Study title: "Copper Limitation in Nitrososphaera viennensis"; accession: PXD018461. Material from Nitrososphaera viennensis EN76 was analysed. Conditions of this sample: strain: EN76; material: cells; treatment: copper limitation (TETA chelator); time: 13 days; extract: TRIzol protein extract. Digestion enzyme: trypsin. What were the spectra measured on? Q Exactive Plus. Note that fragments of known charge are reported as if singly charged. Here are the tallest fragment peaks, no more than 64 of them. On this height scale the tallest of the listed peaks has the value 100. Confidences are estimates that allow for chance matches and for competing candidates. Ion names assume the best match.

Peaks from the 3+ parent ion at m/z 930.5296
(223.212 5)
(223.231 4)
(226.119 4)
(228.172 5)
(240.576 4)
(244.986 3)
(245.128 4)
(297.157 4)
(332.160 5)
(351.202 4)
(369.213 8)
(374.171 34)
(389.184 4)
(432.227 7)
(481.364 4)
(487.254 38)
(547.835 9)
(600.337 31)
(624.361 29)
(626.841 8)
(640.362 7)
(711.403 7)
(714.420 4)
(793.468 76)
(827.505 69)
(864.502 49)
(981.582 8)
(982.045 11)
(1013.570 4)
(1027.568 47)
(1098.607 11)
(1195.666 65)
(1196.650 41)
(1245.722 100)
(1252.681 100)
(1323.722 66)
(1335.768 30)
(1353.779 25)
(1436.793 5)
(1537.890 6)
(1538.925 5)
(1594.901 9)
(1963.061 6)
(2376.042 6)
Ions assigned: y7 at 793.47, y8 at 864.50, y9 at 1027.57, y10 at 1098.61, y11 at 1195.67, y12 at 1252.68, y12(2+) at 626.84, y13 at 1323.72, y14 at 1436.79, y20 at 1963.06, y20(2+) at 982.05, b2 at 228.17, b6 at 714.42, b7 at 827.51, b9 at 981.58, b10(2+) at 547.84, b13 at 1353.78, b15 at 1537.89, b16 at 1594.90, b13-H2O at 1335.77, AGP internal at 226.12, PF internal at 245.13, AGPA internal at 297.16, PAY internal at 332.16, PGIT internal at 369.21, PFE internal at 374.17, GPAY internal at 389.18, PFEI internal at 487.25, PFEII internal at 600.34
Match: KVPFEIIPGITSAIAGPAYAGIPLTHR
Chance of being right: 0.99
Calculated mass: 2788.5640 Da
Precursor error: +1.1 ppm
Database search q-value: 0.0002
From protein: uroporphyrinogen-III C-methyltransferase (NVIE_027750, A0A060HUE4)
Position in protein: 109-135
Protein's organism: Nitrososphaera viennensis
Precursor neutral mass: 2788.567 Da
Order not shown by the fragments: K1-V2, P3-I6, P8-G9, T11-A13, G21-R27